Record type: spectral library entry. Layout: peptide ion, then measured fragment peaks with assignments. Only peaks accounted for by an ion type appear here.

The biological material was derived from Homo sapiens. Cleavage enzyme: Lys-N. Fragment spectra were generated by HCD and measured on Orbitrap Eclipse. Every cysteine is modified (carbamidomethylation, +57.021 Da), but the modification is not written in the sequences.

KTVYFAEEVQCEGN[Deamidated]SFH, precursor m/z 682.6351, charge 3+
120.081(0.41) (imm(F)),
133.043(0.16) (imm(C(cam))),
136.076(0.39) (imm(Y)),
156.076(0.91) (y(1)),
201.125(0.15) (internal-TV),
259.091(0.18) (internal-EE),
290.080(0.23) (internal-CE),
303.144(0.44) (y(2)),
329.219(0.12) (b(3)),
390.177(0.34) (y(3)),
481.174(0.18) (y(8)-H2O++),
484.745(0.12) (b(8)++),
505.209(0.23) (y(4)),
562.225(0.76) (y(5)),
639.349(0.33) (b(5)),
673.259(0.27) (y(6)-H2O),
691.272(0.36) (y(6)),
710.380(0.28) (b(6)),
834.269(0.18) (y(7)-NH3),
839.429(0.36) (b(7)),
840.438(0.37) (b(7) M+1),
851.289(0.55) (y(7)),
950.453(0.16) (b(8)-H2O),
962.337(0.55) (y(8)-NH3),
968.479(1.00) (b(8)),
979.347(0.20) (y(8)),
1067.535(0.40) (b(9))
Certainty: high, 98%

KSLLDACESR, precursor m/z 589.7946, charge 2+
129.113(0.17) (imm(R)),
175.119(0.20) (y(1)),
198.125(0.12) (b(2)-H2O),
216.135(0.22) (b(2)),
262.151(0.15) (y(2)),
540.309(0.15) (b(5)-NH3),
622.260(0.44) (y(5)),
737.292(0.65) (y(6)),
850.377(0.48) (y(7)),
963.460(0.57) (y(8)),
1032.484(0.13) (y(9)-H2O),
1050.491(1.00) (y(9))
Certainty: high, 99%

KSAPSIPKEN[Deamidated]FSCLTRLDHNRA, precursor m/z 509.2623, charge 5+
120.081(1.00) (imm(F)),
133.042(0.30) (imm(C(cam))),
249.133(0.27) (y(4)++),
355.198(0.29) (internal-PKE),
471.255(0.66) (b(5)),
491.765(0.51) (y(8)++),
497.255(0.53) (y(4)),
518.772(0.24) (b(10)-NH3++),
527.284(0.23) (b(10)++),
548.306(0.98) (y(9)++),
584.339(0.42) (b(6)),
617.297(0.27) (internal-PKEN[Deamidated]F),
621.306(0.41) (y(15)+++),
628.320(0.95) (y(10)++),
653.656(0.69) (y(16)+++),
671.835(0.75) (y(11)++),
745.365(0.62) (y(12)++),
745.873(0.72) (y(12)++ M+1),
802.886(0.57) (y(13)++),
867.406(0.55) (y(14)++)
Certainty: high, 99%